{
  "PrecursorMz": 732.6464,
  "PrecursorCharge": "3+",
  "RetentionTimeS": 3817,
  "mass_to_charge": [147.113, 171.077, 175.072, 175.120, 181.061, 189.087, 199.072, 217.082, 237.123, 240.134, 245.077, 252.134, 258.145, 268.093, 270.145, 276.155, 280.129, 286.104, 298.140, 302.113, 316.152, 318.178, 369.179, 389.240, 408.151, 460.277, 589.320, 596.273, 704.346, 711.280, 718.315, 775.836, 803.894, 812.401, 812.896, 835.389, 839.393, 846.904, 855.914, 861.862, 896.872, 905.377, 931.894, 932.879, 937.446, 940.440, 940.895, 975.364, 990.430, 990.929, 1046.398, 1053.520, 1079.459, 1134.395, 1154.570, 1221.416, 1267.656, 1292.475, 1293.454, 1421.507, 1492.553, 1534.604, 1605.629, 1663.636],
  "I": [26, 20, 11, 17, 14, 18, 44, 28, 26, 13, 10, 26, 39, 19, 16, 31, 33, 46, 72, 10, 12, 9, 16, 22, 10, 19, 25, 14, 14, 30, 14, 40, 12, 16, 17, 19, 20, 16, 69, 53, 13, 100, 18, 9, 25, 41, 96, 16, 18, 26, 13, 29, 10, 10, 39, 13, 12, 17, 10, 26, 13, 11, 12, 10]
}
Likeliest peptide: ESVASGDDRAEEDMDEALEK
Confidence: 0.99
Other candidates: -
Calculated mass: 2194.9172 Da
Backbone bonds with an ion: 14 of 19
Source protein: Microtubule-associated protein 1B (Map1b, P15205)
Position in protein: 984-1003
Observed mass: 2194.917 Da
Residues whose order the peaks leave open: E1-S2, G6-D7, R9-E11, E12-D13
Peaks accounted for: y1 147.113 | y2 276.155 | y3 389.240 | y4 460.277 | y5 589.320 | y6 704.346 | y7 835.389 | y9 1079.459 | y12^2+ 718.315 | y13^2+ 775.836 | y15^2+ 861.862 | y16^2+ 905.377 | y17^2+ 940.895 | y18^2+ 990.430 | b2 217.082 | b3 316.152 | y2-H2O 258.145 | y16-NH3^2+ 896.872 | y17-H2O^2+ 931.894 | b2-H2O 199.072 | b3-H2O 298.140 | b4-H2O 369.179 | a2 189.087 | int ED 245.077 | y18^2+ M+1 990.929

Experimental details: organism=Rattus norvegicus. Sample details: material: beta cell line (insulinoma cells); extract: anti-FLAG co-immunoprecipitate, on-bead tryptic digest. Digest: trypsin. Spectra from Q Exactive, fragmentation method HCD.